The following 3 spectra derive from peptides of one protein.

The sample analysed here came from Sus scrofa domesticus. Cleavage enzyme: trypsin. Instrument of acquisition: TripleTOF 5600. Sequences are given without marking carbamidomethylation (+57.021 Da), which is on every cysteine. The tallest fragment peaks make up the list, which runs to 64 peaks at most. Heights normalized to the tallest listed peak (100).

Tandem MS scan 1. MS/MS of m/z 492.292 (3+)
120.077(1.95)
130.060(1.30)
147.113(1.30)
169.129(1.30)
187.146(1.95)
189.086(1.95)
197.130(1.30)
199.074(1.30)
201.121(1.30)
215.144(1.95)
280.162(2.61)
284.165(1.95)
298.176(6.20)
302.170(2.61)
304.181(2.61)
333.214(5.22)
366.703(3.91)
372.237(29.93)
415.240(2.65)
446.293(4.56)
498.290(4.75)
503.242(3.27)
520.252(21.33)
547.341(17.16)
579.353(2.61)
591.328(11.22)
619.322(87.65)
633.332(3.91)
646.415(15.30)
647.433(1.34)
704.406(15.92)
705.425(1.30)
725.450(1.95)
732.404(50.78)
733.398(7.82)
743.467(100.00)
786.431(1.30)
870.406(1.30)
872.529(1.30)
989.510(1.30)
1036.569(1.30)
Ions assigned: y1 at 147.113 | y3 at 333.214 | y4 at 446.293 | y5 at 547.341 | y6 at 646.415 | y7 at 743.467 | y7^2 at 372.237 | b2 at 304.181 | b4 at 520.252 | b5 at 619.322 | b6 at 732.404 | b6^2 at 366.703 | y7-H2O at 725.450 | a5 at 591.328 | a6 at 704.406 | internal PV at 197.130 | internal PVT at 298.176 | internal TIS at 302.170 | internal PVTIS at 498.290
Potential peptides:
1. FRSEVIPVTISVK (prob. 0.99)

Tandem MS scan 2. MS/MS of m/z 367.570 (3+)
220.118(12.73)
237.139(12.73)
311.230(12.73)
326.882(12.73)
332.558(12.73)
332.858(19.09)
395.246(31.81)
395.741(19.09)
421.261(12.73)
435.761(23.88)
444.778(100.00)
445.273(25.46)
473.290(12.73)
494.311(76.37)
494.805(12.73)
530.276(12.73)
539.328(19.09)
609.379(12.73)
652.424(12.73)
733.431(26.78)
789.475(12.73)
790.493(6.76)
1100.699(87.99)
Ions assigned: y5 at 539.328 | y6 at 652.424 | y7 at 789.475 | y7^2 at 395.246 | y8^2 at 444.778 | y9^2 at 494.311 | b8^2 at 421.261 | precursor at 1100.699 | internal VH at 237.139
Potential peptides:
1. IVVHLAHALK (prob. 0.99)

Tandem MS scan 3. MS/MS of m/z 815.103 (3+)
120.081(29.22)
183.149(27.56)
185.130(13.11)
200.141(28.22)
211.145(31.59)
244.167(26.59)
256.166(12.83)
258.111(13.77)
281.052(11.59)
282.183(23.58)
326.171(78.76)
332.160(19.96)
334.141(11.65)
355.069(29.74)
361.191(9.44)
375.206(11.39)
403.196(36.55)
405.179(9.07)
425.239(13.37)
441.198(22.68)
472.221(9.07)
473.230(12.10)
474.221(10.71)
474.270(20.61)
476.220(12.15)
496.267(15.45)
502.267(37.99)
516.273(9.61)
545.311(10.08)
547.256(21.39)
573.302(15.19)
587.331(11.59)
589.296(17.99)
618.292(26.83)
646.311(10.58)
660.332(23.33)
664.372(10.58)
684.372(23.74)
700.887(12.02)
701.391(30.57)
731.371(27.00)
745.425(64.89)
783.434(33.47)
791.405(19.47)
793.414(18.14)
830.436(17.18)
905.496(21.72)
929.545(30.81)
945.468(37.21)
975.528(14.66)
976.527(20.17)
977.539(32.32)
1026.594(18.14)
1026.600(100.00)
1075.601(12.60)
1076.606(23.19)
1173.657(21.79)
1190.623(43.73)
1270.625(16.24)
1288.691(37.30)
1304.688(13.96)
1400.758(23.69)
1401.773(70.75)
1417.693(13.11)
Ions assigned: y2 at 244.167 | y7 at 745.425 | y9 at 929.545 | y10 at 1026.600 | y11 at 1173.657 | y11^2 at 587.331 | y12 at 1288.691 | y13 at 1401.773 | y13^2 at 701.391 | b2 at 185.130 | b3 at 256.166 | b5 at 474.270 | b6 at 589.296 | b7 at 660.332 | b8 at 731.371 | b9 at 830.436 | b10 at 945.468 | b13 at 1270.625 | b14 at 1417.693 | internal PI-CO at 183.149 | internal PI at 211.145 | internal PIA at 282.183 | internal DPI at 326.171 | internal PAY at 332.160 | internal FAD at 334.141 | internal APAY at 403.196 | internal VDPI at 425.239 | internal DPID at 441.198 | internal PAYAV at 502.267 | imm(F) at 120.081
Potential peptides:
1. IAAFADAAVDPIDFPIAPAYAVPK (prob. 0.99)

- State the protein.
  Acetyl-CoA acetyltransferase, mitochondrial (ACAT1, A0A4X1UYA3).

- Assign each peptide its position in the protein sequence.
  FRSEVIPVTISVK (278-290), IAAFADAAVDPIDFPIAPAYAVPK (359-382), IVVHLAHALK (441-450).

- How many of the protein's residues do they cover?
  They account for 47 of the protein's 474 residues (10%).